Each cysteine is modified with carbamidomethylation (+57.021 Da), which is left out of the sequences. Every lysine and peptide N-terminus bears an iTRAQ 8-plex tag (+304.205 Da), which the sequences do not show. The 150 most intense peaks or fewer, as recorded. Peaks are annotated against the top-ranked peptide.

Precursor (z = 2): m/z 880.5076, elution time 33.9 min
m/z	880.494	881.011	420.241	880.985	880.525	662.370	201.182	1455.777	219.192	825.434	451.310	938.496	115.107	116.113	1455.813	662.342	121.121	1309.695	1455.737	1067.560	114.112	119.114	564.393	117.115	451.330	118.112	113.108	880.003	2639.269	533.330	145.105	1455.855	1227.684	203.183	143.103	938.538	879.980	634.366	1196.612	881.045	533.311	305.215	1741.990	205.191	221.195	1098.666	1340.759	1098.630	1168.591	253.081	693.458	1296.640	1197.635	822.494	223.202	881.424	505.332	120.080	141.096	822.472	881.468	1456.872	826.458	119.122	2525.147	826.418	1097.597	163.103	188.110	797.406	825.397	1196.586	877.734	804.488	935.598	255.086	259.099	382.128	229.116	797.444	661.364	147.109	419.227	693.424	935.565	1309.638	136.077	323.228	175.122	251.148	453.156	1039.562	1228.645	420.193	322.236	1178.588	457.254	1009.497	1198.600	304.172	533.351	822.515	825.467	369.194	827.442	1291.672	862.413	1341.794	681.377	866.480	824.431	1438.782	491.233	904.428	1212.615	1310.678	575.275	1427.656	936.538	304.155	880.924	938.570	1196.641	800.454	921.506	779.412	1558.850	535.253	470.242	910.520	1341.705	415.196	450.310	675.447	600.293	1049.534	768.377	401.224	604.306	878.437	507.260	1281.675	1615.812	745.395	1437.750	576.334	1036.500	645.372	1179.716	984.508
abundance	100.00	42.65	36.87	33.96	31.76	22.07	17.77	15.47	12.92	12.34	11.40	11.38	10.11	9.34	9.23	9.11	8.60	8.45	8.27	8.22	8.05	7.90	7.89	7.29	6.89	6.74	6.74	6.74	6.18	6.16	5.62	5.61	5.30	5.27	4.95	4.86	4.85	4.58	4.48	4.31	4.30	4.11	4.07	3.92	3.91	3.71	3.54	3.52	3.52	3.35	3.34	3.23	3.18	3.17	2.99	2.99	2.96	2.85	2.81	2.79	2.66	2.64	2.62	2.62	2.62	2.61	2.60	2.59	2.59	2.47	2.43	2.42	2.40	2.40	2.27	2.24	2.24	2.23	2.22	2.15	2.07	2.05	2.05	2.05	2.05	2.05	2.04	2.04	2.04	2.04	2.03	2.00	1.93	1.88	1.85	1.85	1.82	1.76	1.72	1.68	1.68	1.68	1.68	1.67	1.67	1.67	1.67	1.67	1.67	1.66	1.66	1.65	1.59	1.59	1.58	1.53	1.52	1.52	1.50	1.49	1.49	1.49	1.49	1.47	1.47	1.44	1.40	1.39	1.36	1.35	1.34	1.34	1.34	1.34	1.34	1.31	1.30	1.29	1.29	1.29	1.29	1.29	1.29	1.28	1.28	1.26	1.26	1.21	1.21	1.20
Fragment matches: 451.31 (y1 +K), 564.39 (y2 +L), 693.46 (y3 +E), 822.49 (y4 +E), 935.57 (y5 +I), 1098.63 (y6 +Y), 1227.68 (y7 +E), 1340.76 (y8 +L), 420.24 (b1 +D), 533.33 (b2 +L), 662.37 (b3 +E), 825.43 (b4 +Y), 938.50 (b5 +I), 1067.56 (b6 +E), 1196.59 (b7 +E), 1309.70 (b8 +L), 675.45 (y3-18), 804.49 (y4-18), 1049.53 (b6-18), 1178.59 (b7-18), 1291.67 (b8-18), 505.33 (a2), 634.37 (a3), 910.52 (a5), 1039.56 (a6), 136.08 (imm(Y)), 305.22 (intact tag), 113.11 (reporter ion), 114.11 (reporter ion), 115.11 (reporter ion), 116.11 (reporter ion), 117.12 (reporter ion), 118.11 (reporter ion), 119.11 (reporter ion), 119.12 (reporter ion), 121.12 (reporter ion)
Best hit: DLEYIEELK (99%)
Elemental formula: C66[13C]14H130N16[15N]2O25 | Explained intensity: 31% | Bonds covered: 8 of 8 | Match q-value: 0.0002 | Order taken from the database: none

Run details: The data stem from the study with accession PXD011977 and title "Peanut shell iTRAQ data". Derived from Arachis hypogaea. Sample details: run type: fraction series; material: shell; extract: high-pH reversed-phase peptide fraction; itraq channels: mixed treatment conditions. Proteins were proteolysed with trypsin. The measurements were made on TripleTOF 5600.